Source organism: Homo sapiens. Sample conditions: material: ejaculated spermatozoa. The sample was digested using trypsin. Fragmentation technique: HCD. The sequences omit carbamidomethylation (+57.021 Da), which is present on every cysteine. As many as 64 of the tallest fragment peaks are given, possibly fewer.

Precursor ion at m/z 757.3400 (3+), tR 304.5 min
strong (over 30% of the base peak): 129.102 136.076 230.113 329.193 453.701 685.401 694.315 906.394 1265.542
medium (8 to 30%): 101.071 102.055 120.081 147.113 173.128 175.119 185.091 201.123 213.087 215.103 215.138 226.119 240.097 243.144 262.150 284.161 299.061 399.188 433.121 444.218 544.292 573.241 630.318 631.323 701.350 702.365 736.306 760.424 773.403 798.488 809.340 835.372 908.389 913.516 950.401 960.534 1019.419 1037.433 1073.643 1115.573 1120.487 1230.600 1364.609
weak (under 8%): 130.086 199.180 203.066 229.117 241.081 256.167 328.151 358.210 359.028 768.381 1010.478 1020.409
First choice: DRWDYVDSIDVPDSYN(+0.98)GPR, probability 0.99
Calculated mass: 2268.9924 Da; Bond coverage: 13 of 18; From protein: Serine/threonine-protein phosphatase with EF-hands 1 (PPEF1, O14829); Protein positions: 93-111; Taxon: Homo sapiens; Precursor neutral mass: 2268.998 Da; Order taken from the database: D1-D4, S14-Y15, G17-P18
Interpreted peaks: 136.076 is immonium Y, 173.128 is int SI-CO, 175.119 is y1, 185.091 is int PD-CO, 201.123 is int SI, 203.066 is int DS, 213.087 is int PD, 215.103 is int VD, 229.117 is int ID, 329.193 is y3, 399.188 is int VPDS, 444.218 is y4, 453.701 is y8++, 573.241 is b4, 694.315 is y6, 736.306 is b5, 809.340 is y7, 835.372 is b6, 906.394 is y8, 950.401 is b7, 1019.419 is b8-H2O, 1020.409 is b8-NH3, 1037.433 is b8, 1120.487 is y10, 1265.542 is b10, 1364.609 is b11